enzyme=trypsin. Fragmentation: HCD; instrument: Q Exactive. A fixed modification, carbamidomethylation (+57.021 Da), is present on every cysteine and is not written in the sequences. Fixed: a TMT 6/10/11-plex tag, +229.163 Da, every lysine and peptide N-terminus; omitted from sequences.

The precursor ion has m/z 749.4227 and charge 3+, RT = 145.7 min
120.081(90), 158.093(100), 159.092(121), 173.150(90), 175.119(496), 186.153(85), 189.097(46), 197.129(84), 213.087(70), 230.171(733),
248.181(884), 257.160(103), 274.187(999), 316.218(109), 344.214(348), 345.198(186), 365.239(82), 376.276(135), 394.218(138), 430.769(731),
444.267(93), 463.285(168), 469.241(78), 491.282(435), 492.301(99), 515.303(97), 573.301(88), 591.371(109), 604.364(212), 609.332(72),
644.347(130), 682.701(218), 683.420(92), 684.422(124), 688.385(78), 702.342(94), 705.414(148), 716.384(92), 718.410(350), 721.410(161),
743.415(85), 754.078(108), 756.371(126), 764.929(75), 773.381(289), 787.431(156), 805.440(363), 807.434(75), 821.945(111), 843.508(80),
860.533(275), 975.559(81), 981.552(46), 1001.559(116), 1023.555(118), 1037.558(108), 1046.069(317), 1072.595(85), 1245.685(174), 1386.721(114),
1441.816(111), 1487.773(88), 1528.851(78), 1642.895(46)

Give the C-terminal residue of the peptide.
Arginine, symbol R.

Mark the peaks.
m/z 175.119: y1 +R
m/z 860.533: y5
m/z 430.769: y5(2+)
m/z 975.559: y6 +D
m/z 1245.685: y9 +AQA
m/z 1441.816: y11 +PV
m/z 721.410: y11(2+)
m/z 1528.851: y12 +S
m/z 764.929: y12(2+)
m/z 1642.895: y13 +N
m/z 821.945: y13(2+)
m/z 344.214: b1 +N
m/z 491.282: b2 +F
m/z 604.364: b3 +I
m/z 718.410: b4 +N
m/z 805.440: b5 +S
m/z 1001.559: b7 +PV
m/z 1072.595: b8 +A
m/z 1386.721: b11 +QAD
m/z 158.093: y1-NH3
m/z 843.508: y5-NH3
m/z 787.431: b5-H2O
m/z 316.218: a1
m/z 463.285: a2
m/z 743.415: parent-H2O(3+)
m/z 197.129: internal PV
m/z 120.081: Imm-F
m/z 159.092: Imm-W
m/z 230.171: intact tag

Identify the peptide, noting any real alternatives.
NFINSPVAQADWAAKR (confidence 99%)

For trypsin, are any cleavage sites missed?
1 missed: after K15.

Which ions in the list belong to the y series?
y1, y5, y6, y9, y11, y12 and y13.

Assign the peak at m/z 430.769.
The ion observed at m/z 430.769 is y5(2+). It represents the last 5 residues (WAAKR), charge 2+.

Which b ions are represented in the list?
b1, b2, b3, b4, b5, b7, b8 and b11.